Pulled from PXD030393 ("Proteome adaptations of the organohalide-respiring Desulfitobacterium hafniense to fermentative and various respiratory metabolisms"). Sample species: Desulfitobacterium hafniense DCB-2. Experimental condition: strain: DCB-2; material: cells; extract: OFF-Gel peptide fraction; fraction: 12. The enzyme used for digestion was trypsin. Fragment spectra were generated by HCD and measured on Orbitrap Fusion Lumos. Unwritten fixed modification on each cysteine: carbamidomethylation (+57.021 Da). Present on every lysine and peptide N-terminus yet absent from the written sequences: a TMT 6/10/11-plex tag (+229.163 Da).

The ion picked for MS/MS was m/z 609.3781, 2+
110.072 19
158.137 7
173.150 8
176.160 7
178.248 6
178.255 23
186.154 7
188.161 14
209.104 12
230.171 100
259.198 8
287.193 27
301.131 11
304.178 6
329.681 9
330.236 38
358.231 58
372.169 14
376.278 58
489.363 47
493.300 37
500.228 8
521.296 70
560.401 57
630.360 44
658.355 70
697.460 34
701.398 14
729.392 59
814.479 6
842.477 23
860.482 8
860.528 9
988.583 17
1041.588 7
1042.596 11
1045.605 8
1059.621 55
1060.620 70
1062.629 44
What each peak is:
ion	m/z
y1 +K	376.278
y2 +L	489.363
y3 +A	560.401
y4 +H	697.460
y5 +Y	860.528
b1 +G	287.193
b2 +A	358.231
b3 +Y	521.296
b4 +H	658.355
b4^2+	329.681
b5 +A	729.392
b6 +L	842.477
a1	259.198
a2	330.236
a3	493.300
a4	630.360
a5	701.398
a6	814.479
int HA	209.104
int YH	301.131
int AYH	372.169
immonium H	110.072
whole tag	230.171
Top hit: GAYHALK
Assignment confidence: 99%
Mods: only the fixed ones | Chemical formula: C51[13C]8H94N12[15N]2O13 | Calculated monoisotopic mass: 1216.7334 Da | Intensity explained: 73% | Bond coverage: 6 of 6 | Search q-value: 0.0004 | From protein: Copper-exporting P-type ATPase (Dhaf_3727, B8FRI3) | Residues: 382-388 | Species: Desulfitobacterium hafniense